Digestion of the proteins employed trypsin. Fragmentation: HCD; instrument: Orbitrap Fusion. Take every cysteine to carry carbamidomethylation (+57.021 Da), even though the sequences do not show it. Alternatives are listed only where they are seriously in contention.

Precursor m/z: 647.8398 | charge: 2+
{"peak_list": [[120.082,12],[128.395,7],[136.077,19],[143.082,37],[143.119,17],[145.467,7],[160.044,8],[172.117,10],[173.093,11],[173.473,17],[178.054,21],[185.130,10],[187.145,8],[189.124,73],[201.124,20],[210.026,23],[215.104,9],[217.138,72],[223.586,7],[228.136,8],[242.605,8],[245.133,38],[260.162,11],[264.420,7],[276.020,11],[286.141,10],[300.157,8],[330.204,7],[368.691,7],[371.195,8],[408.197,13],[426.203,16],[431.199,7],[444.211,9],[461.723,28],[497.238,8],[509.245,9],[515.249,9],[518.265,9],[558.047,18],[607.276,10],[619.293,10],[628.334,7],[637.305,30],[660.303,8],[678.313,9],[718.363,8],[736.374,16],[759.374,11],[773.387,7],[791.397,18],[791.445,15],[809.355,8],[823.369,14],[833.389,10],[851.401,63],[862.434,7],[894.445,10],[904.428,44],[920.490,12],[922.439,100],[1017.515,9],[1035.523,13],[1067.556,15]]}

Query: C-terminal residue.
Residue: valine (V).

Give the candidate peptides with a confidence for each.
MLYTGAVDAIAAV
Posterior probability: 0.99

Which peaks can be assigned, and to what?
189.12 [y2] | 260.16 [y3] | 245.13 [b2] | 408.20 [b3] | 509.25 [b4] | 637.31 [b6] | 736.37 [b7] | 851.40 [b8] | 922.44 [b9] | 1035.52 [b10] | 619.29 [b6-H2O] | 718.36 [b7-H2O] | 833.39 [b8-H2O] | 904.43 [b9-H2O] | 1017.52 [b10-H2O] | 217.14 [a2] | 894.45 [a9] | 143.08 [internal-AA] | 185.13 [internal-AI] | 215.10 [internal-VD] | 228.14 [internal-GAV] | 286.14 [internal-AVD] | 300.16 [internal-DAI] | 371.20 [internal-DAIA] | 136.08 [immonium Y]

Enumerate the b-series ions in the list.
b2, b3, b4, b6, b7, b8, b9 and b10.

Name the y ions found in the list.
y2 and y3.

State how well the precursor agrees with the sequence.
The calculated m/z is 647.8392, so the error is +0.9 ppm.

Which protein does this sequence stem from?
Formate/nitrite transporter family protein (focA, Q1Q1C7, Kuenenia stuttgartiensis), residues 1 to 13.